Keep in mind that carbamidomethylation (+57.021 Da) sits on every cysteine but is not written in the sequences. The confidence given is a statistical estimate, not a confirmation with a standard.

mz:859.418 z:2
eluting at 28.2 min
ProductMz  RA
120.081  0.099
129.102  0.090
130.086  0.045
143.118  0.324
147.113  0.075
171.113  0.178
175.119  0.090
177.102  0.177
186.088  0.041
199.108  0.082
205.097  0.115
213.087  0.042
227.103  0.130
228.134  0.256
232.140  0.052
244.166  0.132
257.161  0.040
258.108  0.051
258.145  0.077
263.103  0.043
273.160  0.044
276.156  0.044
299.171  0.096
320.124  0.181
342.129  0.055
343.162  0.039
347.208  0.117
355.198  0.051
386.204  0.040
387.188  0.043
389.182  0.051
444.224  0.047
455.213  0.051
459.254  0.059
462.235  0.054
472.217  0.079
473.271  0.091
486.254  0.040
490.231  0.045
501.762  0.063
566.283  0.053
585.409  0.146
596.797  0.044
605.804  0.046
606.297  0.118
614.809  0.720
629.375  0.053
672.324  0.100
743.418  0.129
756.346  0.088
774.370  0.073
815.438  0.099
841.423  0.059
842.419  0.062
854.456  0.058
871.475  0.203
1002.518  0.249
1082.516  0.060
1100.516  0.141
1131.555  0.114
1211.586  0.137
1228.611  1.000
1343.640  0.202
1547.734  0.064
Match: GLGFDPEMQNRPTQK
Estimated confidence: 99%
Other contenders: none in contention
From protein: ATP-binding cassette sub-family F member 1 (ABCF1, Q8NE71) | Location: 437-451 | Taxon: Homo sapiens | Stretches of unproven order: G1-L2, P12-Q14
What each peak is: 147.113: y(1), 473.271: y(4), 629.375: y(5), 743.418: y(6), 871.475: y(7), 1002.518: y(8), 501.762: y(8)^2, 1131.555: y(9), 566.283: y(9)^2, 1228.611: y(10), 614.809: y(10)^2, 1343.640: y(11), 672.324: y(11)^2, 1547.734: y(13), 774.370: y(13)^2, 171.113: b(2), 228.134: b(3), 490.231: b(5), 129.102: y(1)-H2O, 130.086: y(1)-NH3, 257.161: y(2)-H2O, 258.145: y(2)-NH3, 854.456: y(7)-NH3, 1211.586: y(10)-NH3, 605.804: y(10)-H2O^2, 606.297: y(10)-NH3^2, 472.217: b(5)-H2O, 143.118: a(2), 462.235: a(5), 177.102: GF-CO internal, 199.108: PT internal, 205.097: GF internal, 213.087: DP internal, 227.103: PE internal, 263.103: FD internal, 320.124: GFD internal, 342.129: DPE internal, 756.346: PEMQNR internal, 120.081: imm(F)

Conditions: The origin of the sample is Homo sapiens. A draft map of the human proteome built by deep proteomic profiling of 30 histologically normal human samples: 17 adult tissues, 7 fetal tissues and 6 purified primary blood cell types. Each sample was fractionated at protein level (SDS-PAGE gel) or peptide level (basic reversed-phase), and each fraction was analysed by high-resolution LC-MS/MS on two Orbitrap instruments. The spectra were recorded with HCD fragmentation.